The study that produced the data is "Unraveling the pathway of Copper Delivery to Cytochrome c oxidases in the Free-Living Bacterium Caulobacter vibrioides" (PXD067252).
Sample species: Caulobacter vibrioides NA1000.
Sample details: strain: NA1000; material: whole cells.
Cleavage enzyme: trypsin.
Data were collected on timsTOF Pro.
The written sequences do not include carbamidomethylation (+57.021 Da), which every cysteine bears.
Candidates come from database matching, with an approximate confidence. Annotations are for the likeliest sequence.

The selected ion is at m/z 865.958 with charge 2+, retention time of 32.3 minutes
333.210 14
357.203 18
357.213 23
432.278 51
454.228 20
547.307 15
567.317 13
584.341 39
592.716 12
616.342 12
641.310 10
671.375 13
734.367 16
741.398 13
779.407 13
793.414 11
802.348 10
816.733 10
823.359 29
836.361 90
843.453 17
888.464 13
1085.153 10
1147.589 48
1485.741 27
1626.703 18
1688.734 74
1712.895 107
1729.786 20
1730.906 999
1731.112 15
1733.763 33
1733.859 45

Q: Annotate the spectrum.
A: y3 333.21; b3 357.21; y4 432.28; b4-NH3 454.23; y5 547.31; b5-NH3 567.32; b5 584.34; b12-H2O++ 641.31; b6 671.38; b14-H2O++ 734.37; y7 741.40; b8 843.45; y8 888.46; y11 1147.59; b14 1485.74; precursor 1730.91

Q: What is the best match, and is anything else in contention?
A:
#1 KDLNLSATFGHDVSVK: confident

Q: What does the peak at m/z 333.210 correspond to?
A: At m/z 333.210 the ion is y3, which denotes the last 3 residues (SVK), charge 1+.

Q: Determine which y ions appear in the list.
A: y3, y4, y5, y7, y8 and y11.

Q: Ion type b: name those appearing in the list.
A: b3, b5, b6, b8 and b14.

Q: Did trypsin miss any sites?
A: missed=1; after K1.